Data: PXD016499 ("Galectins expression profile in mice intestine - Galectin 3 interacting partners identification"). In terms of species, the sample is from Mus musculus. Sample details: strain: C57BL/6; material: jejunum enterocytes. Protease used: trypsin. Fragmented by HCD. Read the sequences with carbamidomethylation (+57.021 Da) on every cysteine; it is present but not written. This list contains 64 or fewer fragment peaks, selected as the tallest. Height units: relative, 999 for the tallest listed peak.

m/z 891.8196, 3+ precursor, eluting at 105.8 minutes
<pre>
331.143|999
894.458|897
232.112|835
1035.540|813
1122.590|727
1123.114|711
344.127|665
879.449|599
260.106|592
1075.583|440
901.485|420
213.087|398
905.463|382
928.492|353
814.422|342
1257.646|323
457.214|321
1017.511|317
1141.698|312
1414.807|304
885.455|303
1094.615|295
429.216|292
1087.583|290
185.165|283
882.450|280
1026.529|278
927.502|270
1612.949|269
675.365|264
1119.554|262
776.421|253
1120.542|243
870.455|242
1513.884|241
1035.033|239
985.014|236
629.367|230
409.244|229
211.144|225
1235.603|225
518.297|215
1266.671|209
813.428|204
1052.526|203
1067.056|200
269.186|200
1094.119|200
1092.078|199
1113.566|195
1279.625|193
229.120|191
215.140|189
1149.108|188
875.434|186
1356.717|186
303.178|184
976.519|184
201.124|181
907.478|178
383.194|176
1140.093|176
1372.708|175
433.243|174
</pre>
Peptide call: CVAVGPGGYTVVVCIGQIVLLKDQK
Assignment confidence: 0.90
Alternatives: nothing close
Mods: only the fixed ones; Precursor mass error: -0.9 ppm; Matched intensity: 21%; Bonds covered: 8 of 24; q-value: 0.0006; Protein match: WD repeat-containing protein 1 (Wdr1, O88342); Position in protein: 412-436; Neutral mass: 2672.437 Da
Explained peaks: a2 232.112; b2 260.106; b3 331.143; y4 518.297; y20(2+) 1094.119; y20(2+) 13C 1094.615; y10 1141.698; y12 1414.807; y13 1513.884; y14 1612.949
Probable second peptide in the scan: SASYKPVFVTEITDDLHFYVQDVETGTQLEK/4 at m/z 890.69, with y6 675.365; y7 776.421; y8 905.463; y10 1119.554